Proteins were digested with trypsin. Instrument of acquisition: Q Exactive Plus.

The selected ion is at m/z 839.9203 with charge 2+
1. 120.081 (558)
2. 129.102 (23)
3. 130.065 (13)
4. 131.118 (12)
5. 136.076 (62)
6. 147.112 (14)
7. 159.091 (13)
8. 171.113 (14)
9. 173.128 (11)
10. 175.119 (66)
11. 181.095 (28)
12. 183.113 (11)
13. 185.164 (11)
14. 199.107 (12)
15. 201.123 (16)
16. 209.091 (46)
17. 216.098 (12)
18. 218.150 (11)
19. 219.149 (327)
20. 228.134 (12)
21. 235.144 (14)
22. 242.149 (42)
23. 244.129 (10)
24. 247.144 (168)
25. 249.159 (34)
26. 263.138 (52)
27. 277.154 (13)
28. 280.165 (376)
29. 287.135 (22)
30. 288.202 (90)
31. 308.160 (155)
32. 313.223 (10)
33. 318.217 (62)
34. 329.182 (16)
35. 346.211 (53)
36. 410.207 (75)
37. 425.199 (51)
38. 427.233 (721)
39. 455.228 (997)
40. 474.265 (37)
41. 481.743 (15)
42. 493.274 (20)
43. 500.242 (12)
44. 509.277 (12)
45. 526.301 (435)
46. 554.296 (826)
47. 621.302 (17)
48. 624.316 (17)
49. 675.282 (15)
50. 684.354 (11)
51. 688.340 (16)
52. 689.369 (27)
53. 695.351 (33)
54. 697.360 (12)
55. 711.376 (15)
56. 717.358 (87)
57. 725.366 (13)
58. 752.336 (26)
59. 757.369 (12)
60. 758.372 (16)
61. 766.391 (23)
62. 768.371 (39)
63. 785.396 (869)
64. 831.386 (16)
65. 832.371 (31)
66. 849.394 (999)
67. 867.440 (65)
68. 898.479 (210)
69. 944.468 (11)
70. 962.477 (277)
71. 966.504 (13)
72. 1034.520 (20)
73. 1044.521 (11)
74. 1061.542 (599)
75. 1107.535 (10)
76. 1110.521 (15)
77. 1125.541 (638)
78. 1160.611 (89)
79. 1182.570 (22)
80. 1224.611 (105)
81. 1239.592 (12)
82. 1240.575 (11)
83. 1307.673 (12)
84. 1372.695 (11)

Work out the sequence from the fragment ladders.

From precursor m/z 839.9203 and charge 2+, the neutral mass comes to 1677.826 Da.

Reading from the C-terminal end, the y series starts at water plus a proton (19.018):
y1 175.119: +156.101 = R
y2 288.202: +113.083 = L/I
y ion 474.265: +186.063 = perhaps W, or A + D, or E + G (order unknown)
y ion 621.302: +147.037 = M(+15.99)
y ion 752.336: +131.034 = M
y ion 849.394: +97.058 = P
y ion 962.477: +113.083 = L/I
y ion 1125.541: +163.064 = Y
y ion 1224.611: +99.070 = V
Remaining mass between the last y ion and MH+: 454.22 = residues left unassigned

b ladder, starting at 1.007 for a proton, read from the N-terminus:
b2 209.091: +208.084 = perhaps A + H (order unknown)
b3 308.160: +99.069 = V
b4 455.228: +147.068 = F
b5 554.296: +99.068 = V
b6 717.358: +163.062 = Y

Result: [208.084 Da]VFVYLPMM[Oxidation][186.063 Da]LR, incomplete where a mass is shown. Read L as L or I.

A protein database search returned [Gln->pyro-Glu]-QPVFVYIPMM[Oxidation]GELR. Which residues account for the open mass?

208.084 = [Gln->pyro-Glu]-QP (calculated 208.085)
186.063 = GE (calculated 186.064)
Whole peptide: calculated 1677.826 Da, measured 1677.826.

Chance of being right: 0.95
Peak labels: 849.394 y7 | 455.228 b4 | 785.396 y7-CH4SO | 554.296 b5 | 427.233 a4 | 1125.541 y9 | 1061.542 y9-CH4SO | 120.081 F immonium | 526.301 a5 | 280.165 a3 | 219.149 internal VF-CO | 962.477 y8 | 898.479 y8-CH4SO | 247.144 internal VF | 308.160 b3 | 1224.611 y10 | 288.202 y2 | 1160.611 y10-CH4SO | 717.358 b6 | 410.207 internal FVY | 175.119 y1 | 136.076 Y immonium | 346.211 internal VFV | 263.138 internal VY | 425.199 y7++ | 209.091 b2 | 474.265 y4 | 249.159 internal YI-CO | 832.371 y7-NH3 | 181.095 a2 | 689.369 a6 | 752.336 y6 | 621.302 y5 | 831.386 y7-H2O | 688.340 y6-CH4SO | 481.743 y8++ | 675.282 internal PMM[Oxidation]GEL | 235.144 internal VY-CO | 277.154 internal YI | 509.277 internal VFVY | 1307.673 y11-CH4SO | 944.468 y8-H2O | 1107.535 y9-H2O